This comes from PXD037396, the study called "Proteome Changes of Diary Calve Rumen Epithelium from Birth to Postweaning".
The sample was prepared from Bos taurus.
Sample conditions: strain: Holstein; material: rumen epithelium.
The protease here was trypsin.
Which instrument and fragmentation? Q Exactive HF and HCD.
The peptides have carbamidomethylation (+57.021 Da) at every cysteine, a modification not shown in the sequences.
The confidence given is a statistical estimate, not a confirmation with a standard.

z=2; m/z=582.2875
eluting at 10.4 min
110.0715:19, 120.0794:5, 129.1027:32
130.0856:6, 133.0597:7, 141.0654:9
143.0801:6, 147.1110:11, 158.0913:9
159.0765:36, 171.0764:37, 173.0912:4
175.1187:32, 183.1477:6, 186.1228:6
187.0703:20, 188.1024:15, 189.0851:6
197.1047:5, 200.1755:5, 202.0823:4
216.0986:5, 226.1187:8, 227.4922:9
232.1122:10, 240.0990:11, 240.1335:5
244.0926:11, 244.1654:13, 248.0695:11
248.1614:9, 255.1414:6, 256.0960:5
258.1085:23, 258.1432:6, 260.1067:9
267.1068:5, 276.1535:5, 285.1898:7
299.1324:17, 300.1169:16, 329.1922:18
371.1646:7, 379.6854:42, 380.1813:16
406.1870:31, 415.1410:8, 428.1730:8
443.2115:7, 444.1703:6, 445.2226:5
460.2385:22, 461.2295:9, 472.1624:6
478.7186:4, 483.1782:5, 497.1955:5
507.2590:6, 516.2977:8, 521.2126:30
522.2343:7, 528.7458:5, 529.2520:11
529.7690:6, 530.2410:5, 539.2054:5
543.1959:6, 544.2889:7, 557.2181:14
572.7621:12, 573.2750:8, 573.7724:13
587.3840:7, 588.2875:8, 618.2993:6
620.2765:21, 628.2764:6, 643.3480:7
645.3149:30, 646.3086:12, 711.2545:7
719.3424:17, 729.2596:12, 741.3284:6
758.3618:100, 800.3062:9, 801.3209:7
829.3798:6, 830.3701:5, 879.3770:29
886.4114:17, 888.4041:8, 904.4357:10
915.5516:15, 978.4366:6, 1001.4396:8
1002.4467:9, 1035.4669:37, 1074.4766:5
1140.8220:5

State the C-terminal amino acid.
That is arginine (R).

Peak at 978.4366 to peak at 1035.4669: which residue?
They sit 57.0303 apart, and that matches glycine (G) (residue mass 57.0215).

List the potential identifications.
KGVCVVN[Deamidated]CAR (confident)

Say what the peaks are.
1035.4669: y9; 175.1187: y1; 406.1870: y3; 521.2126: y4; 879.3770: y7; 620.2765: y5; 719.3424: y6; 573.7724: prec-NH3^2; 158.0913: y1-NH3; 516.2977: a5; 573.2750: prec-H2O^2; 544.2889: b5; 285.1898: b3; 643.3480: b6; 186.1228: b2; 978.4366: y8; 445.2226: b4

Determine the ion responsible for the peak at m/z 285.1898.
The m/z 285.1898 peak is b3, meaning the first 3 residues (KGV), charge 1+.

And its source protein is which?
D-3-phosphoglycerate dehydrogenase (PHGDH, Q5EAD2), residues 227 to 236.